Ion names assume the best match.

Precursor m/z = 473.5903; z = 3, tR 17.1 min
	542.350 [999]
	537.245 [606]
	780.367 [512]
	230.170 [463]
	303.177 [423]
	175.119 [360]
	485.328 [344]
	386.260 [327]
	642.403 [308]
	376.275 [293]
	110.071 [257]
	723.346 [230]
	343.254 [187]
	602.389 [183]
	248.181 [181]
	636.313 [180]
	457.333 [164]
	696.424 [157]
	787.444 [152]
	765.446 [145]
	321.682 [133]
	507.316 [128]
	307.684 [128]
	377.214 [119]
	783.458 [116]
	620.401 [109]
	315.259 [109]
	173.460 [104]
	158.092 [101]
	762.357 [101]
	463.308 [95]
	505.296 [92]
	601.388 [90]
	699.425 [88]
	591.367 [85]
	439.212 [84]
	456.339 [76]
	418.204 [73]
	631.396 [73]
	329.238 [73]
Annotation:
  175.119 y1+
  377.214 y3+
  537.245 y4+
  636.313 y5+
  723.346 y6+
  780.367 y7+
  439.212 y8++
  329.238 b1+
  386.260 b2+
  485.328 b3+
  542.350 b4+
  696.424 b6+
  783.458 b7+
  158.092 y1-NH3+
  762.357 y7-H2O+
  765.446 b7-H2O+
  457.333 a3+
  230.170 cleaved tag
Interpretation: (+229.16)-VGVGPGSVC(+57.02)TTR
ID confidence: firm, 99%
Precursor error: -4.2 ppm | Matched intensity: 60% | Backbone bonds with an ion: 10 of 11 | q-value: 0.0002 | From protein: GMP reductase 1 (GMPR, P36959) | Precursor neutral mass: 1417.749 Da

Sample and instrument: Biological source: Homo sapiens. Experimental condition: material: sperm from semen; clinical group: normal. Cleavage enzyme: trypsin. Instrument used: Orbitrap Fusion. Fragmentation used: HCD.